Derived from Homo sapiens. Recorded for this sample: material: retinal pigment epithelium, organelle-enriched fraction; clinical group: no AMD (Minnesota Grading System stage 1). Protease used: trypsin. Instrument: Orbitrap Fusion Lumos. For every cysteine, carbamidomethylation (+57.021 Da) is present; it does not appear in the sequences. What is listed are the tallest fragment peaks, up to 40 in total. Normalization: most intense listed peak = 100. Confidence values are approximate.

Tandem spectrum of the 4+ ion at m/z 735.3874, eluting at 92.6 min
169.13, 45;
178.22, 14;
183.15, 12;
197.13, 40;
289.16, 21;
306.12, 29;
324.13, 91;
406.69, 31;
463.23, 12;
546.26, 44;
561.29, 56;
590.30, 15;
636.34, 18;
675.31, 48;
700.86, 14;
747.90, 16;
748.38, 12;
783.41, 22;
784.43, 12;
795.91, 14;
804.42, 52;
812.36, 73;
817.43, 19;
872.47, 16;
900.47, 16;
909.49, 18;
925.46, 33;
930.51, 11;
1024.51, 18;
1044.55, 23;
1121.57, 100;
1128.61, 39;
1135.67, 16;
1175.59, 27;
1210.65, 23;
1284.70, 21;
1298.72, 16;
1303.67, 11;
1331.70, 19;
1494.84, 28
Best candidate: EGHPVYPQLRPGYIPIPVLHEGAENR - highly likely, 90%
Formula: C134H204N38O37; Precursor mass error: -1.5 ppm; Backbone bonds with an ion: 11 of 25; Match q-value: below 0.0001; From protein: BAG family molecular chaperone regulator 3 (BAG3, O95817); Taxon: Homo sapiens; Order not fixed by the main ion series: E1-H3, P4-Y6, P7-I14, P15-I16, A23-E24, N25-R26
Peak annotations:
169.13, 45 (internal-PV-CO);
178.22, 14 (unknown);
183.15, 12 (unknown);
197.13, 40 (internal-PV);
289.16, 21 (y2);
306.12, 29 (b3-H2O);
324.13, 91 (b3);
406.69, 31 (y7++);
463.23, 12 (y8++);
546.26, 44 (y5);
561.29, 56 (y10++);
590.30, 15 (unknown);
636.34, 18 (unknown);
675.31, 48 (y6);
700.86, 14 (unknown);
747.90, 16 (unknown);
748.38, 12 (unknown);
783.41, 22 (unknown);
784.43, 12 (unknown);
795.91, 14 (unknown);
804.42, 52 (b14++);
812.36, 73 (y7);
817.43, 19 (b22+++);
872.47, 16 (y23+++);
900.47, 16 (b16-H2O++);
909.49, 18 (b16++);
925.46, 33 (unknown);
930.51, 11 (unknown);
1024.51, 18 (y9);
1044.55, 23 (unknown);
1121.57, 100 (y10);
1128.61, 39 (y20++);
1135.67, 16 (unknown);
1175.59, 27 (unknown);
1210.65, 23 (unknown);
1284.70, 21 (unknown);
1298.72, 16 (unknown);
1303.67, 11 (unknown);
1331.70, 19 (unknown);
1494.84, 28 (unknown)